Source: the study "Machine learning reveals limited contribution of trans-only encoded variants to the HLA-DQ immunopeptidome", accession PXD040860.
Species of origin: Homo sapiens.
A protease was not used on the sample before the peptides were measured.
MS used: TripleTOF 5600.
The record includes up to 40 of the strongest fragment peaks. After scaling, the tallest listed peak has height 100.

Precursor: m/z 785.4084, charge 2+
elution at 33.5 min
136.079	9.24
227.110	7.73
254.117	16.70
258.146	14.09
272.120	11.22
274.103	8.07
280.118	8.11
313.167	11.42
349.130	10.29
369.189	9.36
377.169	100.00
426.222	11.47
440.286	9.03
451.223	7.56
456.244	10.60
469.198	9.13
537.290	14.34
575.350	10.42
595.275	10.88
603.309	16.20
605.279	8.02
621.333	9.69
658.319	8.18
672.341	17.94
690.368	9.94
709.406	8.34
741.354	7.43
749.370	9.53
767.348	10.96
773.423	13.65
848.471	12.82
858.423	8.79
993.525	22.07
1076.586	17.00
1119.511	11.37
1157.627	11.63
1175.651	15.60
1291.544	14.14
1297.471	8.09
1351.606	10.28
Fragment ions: 136.079 is Y immonium, 258.146 is b(3), 280.118 is y(3), 377.169 is y(4), 451.223 is int YSLS, 603.309 is b(6)-H2O, 621.333 is b(6), 658.319 is y(7)-H2O, 690.368 is b(7)-H2O, 993.525 is b(10), 1076.586 is b(11)-H2O, 1175.651 is b(12)-H2O
Ranked matches:
1. SGLYSLSSVVTVPSSS, 0.90
Modifications: none; Formula: C68H112N16O26; Monoisotopic mass: 1568.7934 Da; Mass error: +5.7 ppm; Intensity explained: 44%; Cleavages seen: 5 of 15